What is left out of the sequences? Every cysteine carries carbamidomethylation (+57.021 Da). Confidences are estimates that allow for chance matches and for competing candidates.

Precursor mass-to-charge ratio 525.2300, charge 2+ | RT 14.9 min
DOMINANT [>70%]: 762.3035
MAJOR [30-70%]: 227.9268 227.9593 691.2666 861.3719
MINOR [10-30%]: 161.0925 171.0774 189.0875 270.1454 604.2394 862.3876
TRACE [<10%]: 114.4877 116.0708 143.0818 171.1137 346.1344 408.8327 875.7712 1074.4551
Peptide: STVASCMHR[Deamidated]
Reliability: 0.50
Peak annotations:
| m/z | ion |
|---|---|
| 161.09 | a2 |
| 171.08 | b2-H2O |
| 171.11 | VA internal |
| 189.09 | b2 |
| 270.15 | b3-H2O |
| 346.13 | y5^2 |
| 604.24 | y4 |
| 691.27 | y5 |
| 762.30 | y6 |
| 861.37 | y7 |

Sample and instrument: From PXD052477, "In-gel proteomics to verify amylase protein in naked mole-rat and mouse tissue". Species listed for the study: Mus musculus and Heterocephalus glaber. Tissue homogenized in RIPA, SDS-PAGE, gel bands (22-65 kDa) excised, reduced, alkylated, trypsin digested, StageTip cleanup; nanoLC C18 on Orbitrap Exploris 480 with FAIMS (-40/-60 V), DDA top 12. Experimental condition: extract: in-gel tryptic digest. Proteins were digested with trypsin. The measurements used Orbitrap Exploris 480 as the mass spectrometer and HCD for fragmentation.